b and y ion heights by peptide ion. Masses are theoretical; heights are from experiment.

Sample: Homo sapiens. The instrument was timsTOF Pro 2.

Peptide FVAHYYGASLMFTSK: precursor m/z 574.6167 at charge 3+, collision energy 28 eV
335.1925 43 y3
419.6978 81 b7^2
455.2401 51 b4
482.2609 53 y4
613.3014 100 y5
618.3035 78 b5
702.8345 63 y12^2
726.3855 42 y6
738.3530 88 y13^2
781.3668 50 b6
813.4175 41 y7
838.3882 53 b7
909.4254 46 b8
941.4761 64 y9
996.4574 57 b9
1240.5819 40 b11
1267.6028 54 y11

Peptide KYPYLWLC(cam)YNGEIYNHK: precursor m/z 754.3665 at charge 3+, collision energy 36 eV
284.1717 5 y2
292.1656 49 b2
398.2146 100 y3
426.2262 50 b6^2
552.2817 46 b4
561.2780 50 y4
562.7835 53 b8^2
649.2852 32 y10^2
665.3657 71 b5
674.3621 99 y5
798.8668 58 y12^2
803.4046 43 y6
851.4451 46 b6
855.4089 13 y13^2
860.4261 31 y7
936.9406 45 y14^2
964.5291 54 b7
974.4690 45 y8
985.4669 62 y15^2
1057.9933 47 b16^2
1066.9985 62 y16^2
1124.5597 37 b8
1137.5323 13 y9
1287.6230 5 b9
1297.5630 31 y10
1410.6471 25 y11

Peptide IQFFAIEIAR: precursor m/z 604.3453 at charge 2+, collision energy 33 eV
242.1499 76 b2
359.2401 85 y3
389.2183 75 b3
488.2827 45 y4
601.3668 41 y5
672.4039 48 y6
720.4079 26 b6
819.4723 78 y7
966.5407 100 y8

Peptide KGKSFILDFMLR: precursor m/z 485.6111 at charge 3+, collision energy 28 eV
401.2507 40 b4
419.2435 69 y3
548.3191 63 b5
566.3119 54 y4
661.4032 52 b6
681.3389 100 y5
774.4872 47 b7
794.4229 86 y6
889.5142 15 b8
907.5070 39 y7

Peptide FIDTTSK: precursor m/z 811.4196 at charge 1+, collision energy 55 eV
234.1448 98 y2
335.1925 49 y3
376.1867 100 b3
436.2402 66 y4
477.2344 52 b4
551.2672 76 y5
578.2820 59 b5
664.3512 68 y6

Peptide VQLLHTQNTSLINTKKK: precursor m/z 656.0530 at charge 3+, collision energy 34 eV
341.2183 73 b3
403.3027 74 y3
504.3504 43 y4
573.8457 69 y10^2
591.3613 39 b5
618.3933 75 y5
688.3988 61 y12^2
692.4090 24 b6
731.4774 42 y6
756.9283 50 y13^2
782.4281 80 b14^2
813.4703 35 y14^2
820.4676 39 b7
844.5615 12 y7
870.0123 52 y15^2
931.5935 32 y8
934.0416 100 y16^2
934.5105 31 b8
1032.6411 35 y9
1122.5902 13 b10
1235.6743 31 b11
1274.7427 30 y11
1375.7904 36 y12

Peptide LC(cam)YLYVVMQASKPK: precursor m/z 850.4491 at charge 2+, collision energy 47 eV
437.1853 57 b3
530.3297 55 y5
550.2694 51 b4
658.3882 17 y6
713.3327 52 b5
789.4287 100 y7
812.4011 58 b6
888.4971 66 y8
987.5656 44 y9
1042.5100 57 b8
1150.6289 62 y10
1263.7130 55 y11
1328.6377 44 b11
1426.7762 20 y12

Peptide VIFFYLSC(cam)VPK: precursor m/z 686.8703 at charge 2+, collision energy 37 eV
213.1598 73 b2
360.2282 30 b3
503.2646 50 y4
507.2966 32 b4
590.2966 65 y5
670.3599 64 b5
703.3807 100 y6
866.4440 42 y7
1013.5125 62 y8
1129.5751 15 b9
1160.5809 68 y9
1273.6649 7 y10

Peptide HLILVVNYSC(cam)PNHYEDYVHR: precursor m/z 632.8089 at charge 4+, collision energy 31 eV
364.2343 23 b3
477.3184 46 b4
574.3096 19 y4
576.3868 100 b5
616.7758 34 y9^2
665.3022 31 y10^2
675.4552 30 b6
689.3365 12 y5
745.3175 44 y11^2
788.8335 28 y12^2
789.4981 13 b7
818.3792 40 y6
870.3652 43 y13^2
927.3867 36 y14^2
952.5615 23 b8
976.9208 39 y15^2
981.4424 45 y7
1232.5443 12 y9
1329.5970 15 y10
1489.6277 11 y11

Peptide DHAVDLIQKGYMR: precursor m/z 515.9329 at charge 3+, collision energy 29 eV
253.0931 47 b2
324.1302 62 b3
382.7005 35 b7^2
423.1987 41 b4
469.2228 45 y3
504.7866 25 y8^2
526.2442 76 y4
538.2256 26 b5
611.8343 4 y10^2
647.3528 59 y11^2
651.3097 82 b6
654.3392 100 y5
764.3937 51 b7
782.3978 14 y6
892.4523 5 b8
895.4818 16 y7
1008.5659 30 y8
1123.5929 21 y9

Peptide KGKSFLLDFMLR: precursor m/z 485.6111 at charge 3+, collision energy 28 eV
186.1237 2 b2
288.2030 36 y2
314.2187 15 b3
331.2052 16 b6^2
401.2507 19 b4
419.2435 20 y3
445.2607 14 b8^2
548.3191 36 b5
566.3119 47 y4
571.3074 14 y9^2
661.4032 99 b6
681.3389 81 y5
774.4872 14 b7
794.4229 100 y6
889.5142 13 b8
907.5070 23 y7

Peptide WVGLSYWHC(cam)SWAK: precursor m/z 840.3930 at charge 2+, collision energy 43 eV
286.1550 99 b2
788.3508 75 y6
974.4301 48 y7
1029.4941 78 b8
1137.4934 11 y8
1224.5255 57 y9
1394.6310 100 y11